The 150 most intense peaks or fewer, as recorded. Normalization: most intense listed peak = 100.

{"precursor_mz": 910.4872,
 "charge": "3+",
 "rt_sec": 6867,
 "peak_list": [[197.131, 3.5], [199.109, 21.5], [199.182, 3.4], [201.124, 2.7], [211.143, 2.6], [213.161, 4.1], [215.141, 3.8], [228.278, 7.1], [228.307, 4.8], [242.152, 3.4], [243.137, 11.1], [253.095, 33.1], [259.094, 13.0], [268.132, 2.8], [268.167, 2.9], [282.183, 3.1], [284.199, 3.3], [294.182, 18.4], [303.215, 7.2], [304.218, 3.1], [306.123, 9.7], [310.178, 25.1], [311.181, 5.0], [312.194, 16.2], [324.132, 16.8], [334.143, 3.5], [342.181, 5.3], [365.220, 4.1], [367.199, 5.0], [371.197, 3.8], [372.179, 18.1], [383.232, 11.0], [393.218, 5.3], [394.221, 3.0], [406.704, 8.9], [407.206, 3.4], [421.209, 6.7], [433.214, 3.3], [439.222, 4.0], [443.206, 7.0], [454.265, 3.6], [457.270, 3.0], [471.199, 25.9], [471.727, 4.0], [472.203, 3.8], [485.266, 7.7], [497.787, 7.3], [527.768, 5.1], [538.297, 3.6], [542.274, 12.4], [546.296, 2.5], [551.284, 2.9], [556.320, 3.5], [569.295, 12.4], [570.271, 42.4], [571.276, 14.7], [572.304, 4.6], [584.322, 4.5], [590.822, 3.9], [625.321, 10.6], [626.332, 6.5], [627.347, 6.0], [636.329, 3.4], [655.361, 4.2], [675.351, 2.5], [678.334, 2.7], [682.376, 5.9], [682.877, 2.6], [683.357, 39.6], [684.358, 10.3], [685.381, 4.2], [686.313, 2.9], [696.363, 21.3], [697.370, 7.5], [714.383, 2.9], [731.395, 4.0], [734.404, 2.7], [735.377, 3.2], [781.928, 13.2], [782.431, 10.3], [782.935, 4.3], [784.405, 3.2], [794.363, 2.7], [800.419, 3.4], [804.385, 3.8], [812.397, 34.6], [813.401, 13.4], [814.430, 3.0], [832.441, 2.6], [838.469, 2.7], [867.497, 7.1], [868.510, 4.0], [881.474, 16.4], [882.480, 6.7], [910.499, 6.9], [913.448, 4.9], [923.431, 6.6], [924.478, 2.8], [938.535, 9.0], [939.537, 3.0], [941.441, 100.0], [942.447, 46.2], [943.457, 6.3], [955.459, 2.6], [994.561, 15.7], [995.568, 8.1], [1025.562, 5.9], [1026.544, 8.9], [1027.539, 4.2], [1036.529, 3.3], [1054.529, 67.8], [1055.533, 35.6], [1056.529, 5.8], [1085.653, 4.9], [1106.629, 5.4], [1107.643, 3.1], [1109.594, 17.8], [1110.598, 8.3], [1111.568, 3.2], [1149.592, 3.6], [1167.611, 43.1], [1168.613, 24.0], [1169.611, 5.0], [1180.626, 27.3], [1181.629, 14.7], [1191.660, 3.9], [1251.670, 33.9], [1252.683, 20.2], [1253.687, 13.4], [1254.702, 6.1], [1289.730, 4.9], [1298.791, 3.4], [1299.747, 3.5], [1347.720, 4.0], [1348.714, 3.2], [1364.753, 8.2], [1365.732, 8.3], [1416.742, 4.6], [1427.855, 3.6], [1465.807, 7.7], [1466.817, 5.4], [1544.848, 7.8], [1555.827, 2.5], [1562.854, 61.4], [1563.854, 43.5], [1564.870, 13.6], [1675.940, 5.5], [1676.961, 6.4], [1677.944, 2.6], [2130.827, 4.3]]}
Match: HDAFVLEEILPTLAADLK[Carbamidomethyl]ASVEYK
Confidence in the match: 0.90
PTMs: carbamidomethylation on K18
Mass error: +2.7 ppm
Intensity explained: 83%
Backbone bonds with an ion: 21 of 23
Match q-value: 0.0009
Protein match: Vitellogenin (A0A8R2M827)
Residues whose order the peaks leave open: H1-D2, Y23-K24
Fragment matches:
- 310.178: y2
- 439.222: y3
- 538.297: y4
- 625.321: y5
- 696.363: y6
- 881.474: y7
- 994.561: y8
- 497.787: y8++
- 1109.594: y9
- 1180.626: y10
- 590.822: y10++
- 1251.670: y11
- 626.332: y11++
- 1364.753: y12
- 1465.807: y13
- 1562.854: y14
- 781.928: y14++
- 1675.940: y15
- 838.469: y15++
- 253.095: b2
- 324.132: b3
- 471.199: b4
- 570.271: b5
- 683.357: b6
- 342.181: b6++
- 812.397: b7
- 406.704: b7++
- 941.441: b8
- 1054.529: b9
- 527.768: b9++
- 1167.611: b10
- 1365.732: b12
- 421.209: y3-H2O
- 546.296: y9-H2O++
- 1544.848: y14-H2O
- 306.123: b3-H2O
- 923.431: b8-H2O
- 1036.529: b9-H2O
- 1149.592: b10-H2O
- 1347.720: b12-H2O
- 443.206: a4
- 542.274: a5
- 655.361: a6
- 784.405: a7
- 913.448: a8
- 197.131: int(TL-H2O)
- 199.109: int(PT)
- 213.161: int(VL)
- 215.141: int(TL)
- 243.137: int(LE)
- 259.094: int(EE)
- 294.182: int(LPT-H2O)
- 312.194: int(LPT)
- 334.143: int(DAF)
- 371.197: int(LAAD)
- 372.179: int(LEE)
- 383.232: int(PTLA)
- 433.214: int(DAFV)
- 485.266: int(LEEI)
- 569.295: int(PTLAAD)
- 311.181: y2 isotope
- 407.206: b7++ isotope
- 472.203: b4 isotope
- 571.276: b5 isotope
- 684.358: b6 isotope
- 697.370: y6 isotope
- 782.431: y14++ isotope
- 782.935: y14++ 2nd isotope
- 813.401: b7 isotope
- 882.480: y7 isotope
- 942.447: b8 isotope
- 943.457: b8 2nd isotope
- 995.568: y8 isotope
- 1055.533: b9 isotope
- 1056.529: b9 2nd isotope
- 1110.598: y9 isotope
- 1168.613: b10 isotope
- 1169.611: b10 2nd isotope
- 1181.629: y10 isotope
- 1252.683: y11 isotope
- 1253.687: y11 2nd isotope
- 1348.714: b12-H2O isotope
- 1466.817: y13 isotope
- 1563.854: y14 isotope
- 1564.870: y14 2nd isotope

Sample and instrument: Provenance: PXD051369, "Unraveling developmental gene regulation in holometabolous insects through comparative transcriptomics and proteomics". Sample source (organism): Bombyx mori. Conditions of this sample: material: whole animal; time: egg, freshly laid (white); stage: egg. Proteolytic enzyme: trypsin. Instrument: Orbitrap Exploris 480, HCD.